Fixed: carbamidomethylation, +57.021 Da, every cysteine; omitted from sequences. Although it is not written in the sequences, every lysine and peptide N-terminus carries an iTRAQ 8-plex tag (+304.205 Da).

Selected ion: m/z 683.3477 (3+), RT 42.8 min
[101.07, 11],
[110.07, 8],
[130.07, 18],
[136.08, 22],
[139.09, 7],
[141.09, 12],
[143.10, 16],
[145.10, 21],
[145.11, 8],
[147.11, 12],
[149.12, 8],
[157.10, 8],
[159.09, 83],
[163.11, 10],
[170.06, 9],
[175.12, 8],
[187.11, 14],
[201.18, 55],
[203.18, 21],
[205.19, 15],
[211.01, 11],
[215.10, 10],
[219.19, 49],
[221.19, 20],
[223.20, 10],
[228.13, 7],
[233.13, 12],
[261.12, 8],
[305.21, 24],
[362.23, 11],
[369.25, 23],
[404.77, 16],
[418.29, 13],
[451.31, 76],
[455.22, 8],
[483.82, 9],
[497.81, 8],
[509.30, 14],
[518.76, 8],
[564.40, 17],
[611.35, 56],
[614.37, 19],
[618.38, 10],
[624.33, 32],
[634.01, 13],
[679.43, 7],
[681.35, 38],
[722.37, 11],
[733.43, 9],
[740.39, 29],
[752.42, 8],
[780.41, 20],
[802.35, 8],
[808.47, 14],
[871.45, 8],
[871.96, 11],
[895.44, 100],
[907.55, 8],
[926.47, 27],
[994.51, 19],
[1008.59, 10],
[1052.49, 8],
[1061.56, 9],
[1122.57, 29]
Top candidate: GFDGVDVQWECK 0.99
Mods: only the fixed ones
Monoisotopic mass: 2047.0294 Da
Error: -4.0 ppm
Intensity explained: 53%
Bond coverage: 11 of 11
Precursor neutral mass: 2047.021 Da
Peak assignments: 101.07 Q immonium | 157.10 internal GV | 159.09 W immonium | 187.11 internal VD-CO | 215.10 internal VD | 228.13 internal VQ | 305.21 whole tag | 362.23 b1 | 451.31 y1 | 455.22 y4-NH3 2+ | 509.30 b2 | 518.76 y5-H2O 2+ | 611.35 y2 | 624.33 b3 | 681.35 b4 | 722.37 y3-H2O | 740.39 y3 | 752.42 a5 | 780.41 b5 | 895.44 b6 | 926.47 y4 | 994.51 b7 | 1122.57 b8

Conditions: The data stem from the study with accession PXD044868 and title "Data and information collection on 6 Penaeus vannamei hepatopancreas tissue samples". Species: Penaeus vannamei. Recorded for this sample: material: hepatopancreas; treatment: white spot syndrome virus infection; time: 12 h post infection. Digest: trypsin. MS instrument: Q Exactive HF.